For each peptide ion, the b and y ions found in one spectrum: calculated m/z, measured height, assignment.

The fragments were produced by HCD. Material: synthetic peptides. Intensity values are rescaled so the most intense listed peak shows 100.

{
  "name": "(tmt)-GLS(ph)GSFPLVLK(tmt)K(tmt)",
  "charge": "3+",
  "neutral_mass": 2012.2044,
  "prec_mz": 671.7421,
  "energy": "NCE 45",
  "masses": [287.192, 367.270, 376.276, 400.276, 423.812, 473.347, 529.889, 578.415, 651.949, 723.976, 846.618, 945.686, 1058.770, 1155.823],
  "heights": [62, 6, 100, 34, 19, 27, 4, 65, 8, 6, 38, 19, 9, 24],
  "ann": ["b1+", "y2++", "y1+", "b2+", "y3++", "y4++", "y5++", "y6++", "y7++", "y9++", "y3+", "y4+", "y5+", "y6+"]
}

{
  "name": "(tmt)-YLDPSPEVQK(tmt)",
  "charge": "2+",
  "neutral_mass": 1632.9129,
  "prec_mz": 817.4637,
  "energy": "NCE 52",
  "masses": [376.276, 393.234, 504.334, 506.318, 603.403, 621.345, 718.397, 732.445, 805.429, 829.498],
  "heights": [32, 100, 17, 19, 6, 42, 1, 1, 2, 3],
  "ann": ["y1+", "b1+", "y2+", "b2+", "y3+", "b3+", "b4+", "y4+", "b5+", "y5+"]
}

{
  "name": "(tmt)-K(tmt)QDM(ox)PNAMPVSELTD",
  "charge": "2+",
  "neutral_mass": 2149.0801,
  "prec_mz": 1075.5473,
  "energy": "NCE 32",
  "masses": [235.092, 348.177, 564.251, 587.428, 630.345, 695.865, 715.487, 744.391, 760.372, 793.925, 830.514, 837.441, 891.413, 901.963, 958.505, 977.549, 1009.029, 1188.645, 1259.682, 1390.722],
  "heights": [14, 4, 4, 13, 70, 100, 4, 7, 35, 28, 69, 6, 5, 22, 8, 20, 5, 6, 13, 27],
  "ann": ["y2+", "y3+", "y5+", "b1+", "b7++", "b8++", "b2+", "b9++", "y7+", "b10++", "b3+", "b11++", "y8+", "b12++", "b13++", "b4+", "b14++", "b6+", "b7+", "b8+"]
}

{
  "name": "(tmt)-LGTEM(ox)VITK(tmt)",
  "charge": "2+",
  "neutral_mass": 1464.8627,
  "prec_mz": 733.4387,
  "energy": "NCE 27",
  "masses": [343.254, 376.276, 400.276, 477.323, 501.323, 590.407, 630.366, 689.476, 777.401, 836.511, 876.470, 965.554, 989.554, 1090.602, 1123.623],
  "heights": [100, 72, 30, 79, 29, 53, 52, 26, 19, 30, 32, 10, 27, 18, 39],
  "ann": ["b1+", "y1+", "b2+", "y2+", "b3+", "y3+", "b4+", "y4+", "b5+", "y5+", "b6+", "y6+", "b7+", "b8+", "y8+"]
}

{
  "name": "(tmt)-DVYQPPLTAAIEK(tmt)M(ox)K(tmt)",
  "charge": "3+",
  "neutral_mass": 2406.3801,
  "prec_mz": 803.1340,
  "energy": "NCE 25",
  "masses": [345.197, 376.276, 440.788, 444.266, 505.309, 523.311, 561.852, 597.370, 607.329, 632.889, 683.412, 735.387, 788.481, 832.440, 837.007, 880.569, 901.036, 943.045, 982.568, 1009.612, 1016.563, 1032.102, 1122.696, 1193.733, 1285.699, 1527.826],
  "heights": [23, 24, 18, 29, 7, 8, 7, 3, 25, 6, 6, 100, 15, 4, 94, 6, 11, 14, 16, 12, 11, 9, 7, 6, 5, 7],
  "ann": ["b1+", "y1+", "y3++", "b2+", "y4++", "y2+", "y5++", "y6++", "b3+", "y7++", "y8++", "b4+", "y10++", "b5+", "y11++", "y3+", "y12++", "b13++", "y13++", "y4+", "b14++", "y14++", "y5+", "y6+", "b10+", "b12+"]
}

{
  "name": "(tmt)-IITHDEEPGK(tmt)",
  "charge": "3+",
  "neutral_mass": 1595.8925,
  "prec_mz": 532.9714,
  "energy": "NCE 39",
  "masses": [265.679, 343.254, 347.726, 376.276, 405.240, 433.297, 456.338, 469.761, 530.350, 534.282, 557.386, 659.393, 694.445, 788.435, 809.472, 903.462, 938.514],
  "heights": [25, 11, 18, 29, 90, 35, 19, 39, 100, 16, 43, 11, 5, 7, 5, 7, 3],
  "ann": ["y3++", "b1+", "b4++", "y1+", "b5++", "y2+", "b2+", "b6++", "y3+", "b7++", "b3+", "y4+", "b4+", "y5+", "b5+", "y6+", "b6+"]
}

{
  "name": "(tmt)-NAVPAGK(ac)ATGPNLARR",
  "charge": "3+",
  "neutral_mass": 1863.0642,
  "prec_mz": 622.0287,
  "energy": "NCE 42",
  "masses": [175.119, 201.632, 258.174, 331.220, 344.213, 363.722, 392.233, 402.257, 415.250, 442.757, 455.271, 478.275, 514.319, 563.328, 591.839, 611.371, 627.357, 675.884, 682.409, 725.418, 726.437, 739.430, 760.936, 767.433, 783.458, 845.484, 884.506, 909.536, 955.543, 980.573, 1350.760],
  "heights": [34, 1, 1, 3, 16, 7, 10, 3, 62, 8, 2, 4, 100, 3, 5, 3, 6, 26, 11, 5, 4, 14, 3, 5, 6, 4, 4, 6, 4, 3, 5],
  "ann": ["y1+", "y3++", "y4++", "y2+", "b1+", "y6++", "y7++", "y3+", "b2+", "y8++", "b7++", "y9++", "b3+", "y10++", "y11++", "b4+", "y12++", "y13++", "b5+", "y14++", "y6+", "b6+", "y15++", "b14++", "y7+", "b15++", "y8+", "b7+", "y9+", "b8+", "y13+"]
}

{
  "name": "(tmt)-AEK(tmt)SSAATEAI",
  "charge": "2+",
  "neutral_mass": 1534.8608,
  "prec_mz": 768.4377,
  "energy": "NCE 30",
  "masses": [203.139, 301.207, 430.250, 481.290, 516.808, 552.327, 602.851, 667.372, 702.890, 787.508, 1032.609, 1103.646, 1106.625, 1204.694],
  "heights": [3, 3, 3, 4, 10, 21, 25, 100, 96, 1, 1, 3, 1, 1],
  "ann": ["y2+", "b1+", "b2+", "b5++", "b6++", "b7++", "b8++", "b9++", "b10++", "b3+", "b6+", "b7+", "y9+", "b8+"]
}

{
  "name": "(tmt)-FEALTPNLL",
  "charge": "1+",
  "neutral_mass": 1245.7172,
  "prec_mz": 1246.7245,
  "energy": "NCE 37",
  "masses": [377.239, 456.282, 506.281, 577.318, 690.402, 791.450, 1002.546],
  "heights": [23, 3, 80, 100, 56, 20, 3],
  "ann": ["b1+", "y4+", "b2+", "b3+", "b4+", "b5+", "b7+"]
}

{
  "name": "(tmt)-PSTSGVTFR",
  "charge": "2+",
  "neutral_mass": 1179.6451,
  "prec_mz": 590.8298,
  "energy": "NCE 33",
  "masses": [175.119, 322.187, 414.255, 423.235, 515.303, 579.325, 602.335, 659.356, 666.357, 758.425, 767.405, 854.437, 859.472, 1006.541],
  "heights": [100, 8, 14, 7, 15, 12, 13, 34, 15, 54, 10, 17, 53, 27],
  "ann": ["y1+", "y2+", "b2+", "y3+", "b3+", "y5+", "b4+", "b5+", "y6+", "b6+", "y7+", "y8+", "b7+", "b8+"]
}

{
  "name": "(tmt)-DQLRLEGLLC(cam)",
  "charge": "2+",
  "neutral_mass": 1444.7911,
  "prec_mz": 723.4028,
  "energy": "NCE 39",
  "masses": [179.048, 292.133, 345.197, 428.266, 473.256, 492.787, 521.298, 577.840, 586.340, 634.382, 742.441, 860.466, 973.550, 984.568, 1041.589, 1101.609, 1154.673, 1267.757],
  "heights": [100, 35, 47, 4, 27, 32, 42, 36, 16, 18, 2, 3, 4, 3, 6, 15, 7, 1],
  "ann": ["y1+", "y2+", "b1+", "b5++", "b2+", "b6++", "b7++", "b8++", "b3+", "b9++", "b4+", "y7+", "y8+", "b6+", "b7+", "y9+", "b8+", "b9+"]
}

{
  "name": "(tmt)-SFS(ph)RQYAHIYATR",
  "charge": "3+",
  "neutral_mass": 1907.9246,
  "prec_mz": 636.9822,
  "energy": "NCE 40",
  "masses": [175.119, 276.167, 317.202, 347.204, 380.709, 464.271, 510.267, 623.351, 760.410, 831.447, 994.510, 1122.569],
  "heights": [100, 9, 20, 17, 20, 10, 57, 47, 37, 25, 13, 11],
  "ann": ["y1+", "y2+", "b1+", "y3+", "y6++", "b2+", "y4+", "y5+", "y6+", "y7+", "y8+", "y9+"]
}

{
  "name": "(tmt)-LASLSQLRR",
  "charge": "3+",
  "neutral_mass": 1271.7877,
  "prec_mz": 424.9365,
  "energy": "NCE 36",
  "masses": [175.119, 222.656, 286.685, 330.201, 331.220, 343.254, 386.743, 414.291, 430.259, 444.304, 465.778, 501.323, 549.845, 572.363, 614.407, 659.395, 701.440, 772.479, 829.498, 859.511, 930.548, 942.582],
  "heights": [60, 3, 2, 6, 3, 19, 5, 41, 6, 5, 21, 100, 17, 4, 23, 7, 11, 2, 5, 3, 6, 4],
  "ann": ["y1+", "y3++", "y4++", "y5++", "y2+", "b1+", "y6++", "b2+", "y7++", "y3+", "y8++", "b3+", "b8++", "y4+", "b4+", "y5+", "b5+", "y6+", "b6+", "y7+", "y8+", "b7+"]
}

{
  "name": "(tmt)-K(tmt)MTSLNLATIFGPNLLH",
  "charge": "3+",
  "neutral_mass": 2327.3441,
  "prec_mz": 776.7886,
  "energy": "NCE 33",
  "masses": [156.077, 269.161, 294.218, 359.738, 382.245, 410.262, 453.778, 510.320, 567.341, 587.428, 593.341, 623.883, 650.362, 659.402, 709.926, 718.469, 766.468, 797.430, 819.516, 840.002, 868.513, 906.548, 910.515, 974.061, 1011.562, 1019.632, 1030.603, 1082.599, 1087.145, 1133.675, 1195.683, 1246.759, 1309.726, 1317.797, 1418.844, 1531.928, 1678.997, 1736.018],
  "heights": [100, 27, 1, 3, 4, 7, 9, 15, 69, 2, 9, 58, 19, 69, 91, 2, 37, 21, 2, 31, 31, 3, 6, 12, 10, 4, 11, 8, 6, 5, 2, 3, 2, 5, 5, 4, 2, 2],
  "ann": ["y1+", "y2+", "b1++", "b2++", "y3+", "b3++", "b4++", "b5++", "b6++", "b1+", "y5+", "b7++", "y6+", "b8++", "b9++", "b2+", "b10++", "y7+", "b3+", "b11++", "b12++", "b4+", "y8+", "b14++", "y9+", "b5+", "b15++", "y10+", "b16++", "b6+", "y11+", "b7+", "y12+", "b8+", "b9+", "b10+", "b11+", "b12+"]
}